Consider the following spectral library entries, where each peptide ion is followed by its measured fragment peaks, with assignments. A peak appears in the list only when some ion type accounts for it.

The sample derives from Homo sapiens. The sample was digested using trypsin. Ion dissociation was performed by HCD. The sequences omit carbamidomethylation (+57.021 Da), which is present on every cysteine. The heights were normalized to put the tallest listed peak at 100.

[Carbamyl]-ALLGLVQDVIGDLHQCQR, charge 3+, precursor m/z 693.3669
	(175.1183 10.3) y1
	(200.1396 34.4) a2
	(228.1343 100.0) b2
	(270.1815 59.1) int GLV
	(284.1969 16.2) int LLG
	(341.2184 43.8) b3
	(343.1623 33.3) int VQD
	(383.2656 13.8) int LGLV
	(385.2084 15.5) int DVIG
	(398.2408 35.4) b4
	(442.2298 20.9) int VQDV
	(463.2087 9.6) y3
	(563.7771 11.0) y9++
	(591.2662 22.1) y4
	(613.3109 10.1) y10++
	(670.8269 10.6) y11++
	(728.3287 16.1) y5
	(784.3901 13.9) y13++
	(841.4131 22.4) y6
	(869.4448 16.4) y15++
	(956.4488 10.7) y7
	(1013.4579 73.2) y8
	(1126.5427 48.5) y9
	(1225.6171 14.9) y10
	(1340.6375 20.0) y11
	(1468.7186 10.7) y12
How sure: confident